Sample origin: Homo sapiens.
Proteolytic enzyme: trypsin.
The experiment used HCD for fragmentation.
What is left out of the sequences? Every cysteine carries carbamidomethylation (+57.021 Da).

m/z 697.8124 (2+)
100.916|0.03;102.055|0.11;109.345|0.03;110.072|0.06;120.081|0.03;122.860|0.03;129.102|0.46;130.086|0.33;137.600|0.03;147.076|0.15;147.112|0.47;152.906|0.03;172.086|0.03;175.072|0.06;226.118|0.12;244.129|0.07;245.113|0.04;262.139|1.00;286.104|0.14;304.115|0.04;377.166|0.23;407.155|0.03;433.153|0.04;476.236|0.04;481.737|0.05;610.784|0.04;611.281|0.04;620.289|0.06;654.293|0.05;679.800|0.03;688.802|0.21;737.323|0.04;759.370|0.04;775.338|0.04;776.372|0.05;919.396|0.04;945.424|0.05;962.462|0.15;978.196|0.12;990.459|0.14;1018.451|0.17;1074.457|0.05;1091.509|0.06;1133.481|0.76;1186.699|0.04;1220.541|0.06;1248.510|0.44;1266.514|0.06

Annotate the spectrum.
147.11 [y1], 262.14 [y2], 377.17 [y3], 476.24 [y4], 620.29 [y6], 962.46 [y8], 481.74 [y8²⁺], 1091.51 [y9], 1220.54 [y10], 610.78 [y10²⁺], 654.29 [y11²⁺], 175.07 [b2], 304.12 [b3], 433.15 [b4], 775.34 [b6], 919.40 [b8], 1018.45 [b9], 1133.48 [b10], 1248.51 [b11], 129.10 [y1-H2O], 130.09 [y1-NH3], 244.13 [y2-H2O], 245.11 [y2-NH3], 759.37 [y7-NH3], 945.42 [y8-NH3], 286.10 [b3-H2O], 147.08 [a2], 990.46 [a9], 688.80 [prec-H2O²⁺], 102.06 [E immonium], 611.28 [y10²⁺ M+1]

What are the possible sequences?
SSEEWRGSVDDK - 99%